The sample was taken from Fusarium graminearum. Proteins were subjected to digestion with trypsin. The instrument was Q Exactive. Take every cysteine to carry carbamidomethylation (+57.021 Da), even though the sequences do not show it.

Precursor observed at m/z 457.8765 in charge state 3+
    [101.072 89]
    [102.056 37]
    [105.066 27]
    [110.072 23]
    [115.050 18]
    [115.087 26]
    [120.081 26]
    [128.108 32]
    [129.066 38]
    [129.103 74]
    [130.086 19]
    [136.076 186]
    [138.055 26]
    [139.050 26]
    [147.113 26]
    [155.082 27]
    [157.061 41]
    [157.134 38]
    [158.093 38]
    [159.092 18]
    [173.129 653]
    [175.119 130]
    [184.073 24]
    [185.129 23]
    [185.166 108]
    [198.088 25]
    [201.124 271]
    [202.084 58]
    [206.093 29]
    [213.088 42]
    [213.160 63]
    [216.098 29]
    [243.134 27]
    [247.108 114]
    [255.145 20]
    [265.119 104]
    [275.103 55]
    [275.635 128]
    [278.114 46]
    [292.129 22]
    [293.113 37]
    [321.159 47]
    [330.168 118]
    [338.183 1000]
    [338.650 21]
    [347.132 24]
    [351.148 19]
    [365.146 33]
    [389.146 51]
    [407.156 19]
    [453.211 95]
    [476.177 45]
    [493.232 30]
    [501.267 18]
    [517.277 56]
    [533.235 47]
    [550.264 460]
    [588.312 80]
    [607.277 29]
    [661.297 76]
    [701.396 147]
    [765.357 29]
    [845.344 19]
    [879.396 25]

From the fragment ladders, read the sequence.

Charge 3+ and m/z 457.8765 put the neutral mass of the precursor at 1370.608 Da.

For the y series, read from the C-terminus and start from water plus a proton (19.018):
y1 175.119: +156.101 = R
y2 338.183: +163.064 = Y
y3 453.211: +115.028 = D
y4 550.264: +97.053 = P
y6 765.357: +215.093 = a gap that fits N + T, or Q + S (order open)
y7 879.396: +114.039 = N
Last y ion to MH+: 492.22 = an unread stretch

b-ion ladder, read starting at the N-terminus, from a single proton (1.007):
b2 201.124: +200.117 = a gap that fits L/I + S, or T + V (order open)
b3 330.168: +129.044 = E
b4 493.232: +163.064 = Y
b5 607.277: +114.045 = N

Putting the steps together: [200.117 Da]EYN[215.093 Da]PDYR. This is not a full sequence.

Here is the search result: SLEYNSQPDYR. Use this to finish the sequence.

The gap of 200.117 is SL, calculated 200.116.
The gap of 215.093 is SQ, calculated 215.091.
Whole peptide: calculated 1370.610 Da, measured 1370.608.

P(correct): 0.99
Peak annotations:
Q immonium: 101.072
E immonium: 102.056
Y immonium: 136.076
y1-NH3: 158.093
a2: 173.129
y1: 175.119
int. NS-H2O: 184.073
int. SQ-H2O: 198.088
b2: 201.124
int. NS: 202.084
int. PD: 213.088
int. SQ: 216.098
int. LE: 243.134
int. EY-CO: 265.119
int. EY-H2O: 275.103
y4 2+: 275.635
int. YN: 278.114
int. EY: 293.113
y2-NH3: 321.159
b3: 330.168
y2: 338.183
int. YNS: 365.146
int. EYN-H2O: 389.146
int. EYN: 407.156
y3: 453.211
b4: 493.232
y4-NH3: 533.235
y4: 550.264
b5: 607.277
y5-NH3: 661.297
y6: 765.357
y7: 879.396